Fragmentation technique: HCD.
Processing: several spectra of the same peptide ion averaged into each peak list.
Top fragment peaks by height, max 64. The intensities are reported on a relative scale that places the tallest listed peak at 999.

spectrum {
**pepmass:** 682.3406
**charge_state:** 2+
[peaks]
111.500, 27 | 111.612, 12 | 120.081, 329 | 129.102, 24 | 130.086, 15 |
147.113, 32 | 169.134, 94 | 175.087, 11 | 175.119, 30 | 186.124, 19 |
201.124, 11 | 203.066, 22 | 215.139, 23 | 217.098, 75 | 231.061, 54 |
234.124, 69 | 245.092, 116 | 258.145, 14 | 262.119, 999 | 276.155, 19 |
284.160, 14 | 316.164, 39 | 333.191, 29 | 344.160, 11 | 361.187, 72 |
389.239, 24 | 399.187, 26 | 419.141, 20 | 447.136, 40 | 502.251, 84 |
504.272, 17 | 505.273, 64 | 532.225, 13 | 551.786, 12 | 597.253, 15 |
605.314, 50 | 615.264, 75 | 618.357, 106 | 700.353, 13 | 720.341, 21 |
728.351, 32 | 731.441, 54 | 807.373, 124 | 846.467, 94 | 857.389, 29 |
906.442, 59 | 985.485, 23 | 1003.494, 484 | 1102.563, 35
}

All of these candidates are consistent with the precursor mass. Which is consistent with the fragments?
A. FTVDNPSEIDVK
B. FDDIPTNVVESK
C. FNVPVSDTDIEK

Result: C, FNVPVSDTDIEK. In terms of matched b and y ions, the counts are 2 for A, 1 for B and 14 for C.

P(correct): 0.99
Peaks accounted for:
147.113: y1+
276.155: y2+
389.239: y3+
504.272: y4+
605.314: y5+
720.341: y6+
807.373: y7+
906.442: y8+
1003.494: y9+
502.251: y9++
1102.563: y10+
551.786: y10++
262.119: b2+
361.187: b3+
129.102: y1-H2O+
130.086: y1-NH3+
258.145: y2-H2O+
985.485: y9-H2O+
245.092: b2-NH3+
344.160: b3-NH3+
234.124: a2+
333.191: a3+
203.066: internal SD
284.160: internal PVS
399.187: internal PVSD
419.141: internal SDTD
615.264: internal PVSDTD
120.081: imm(F)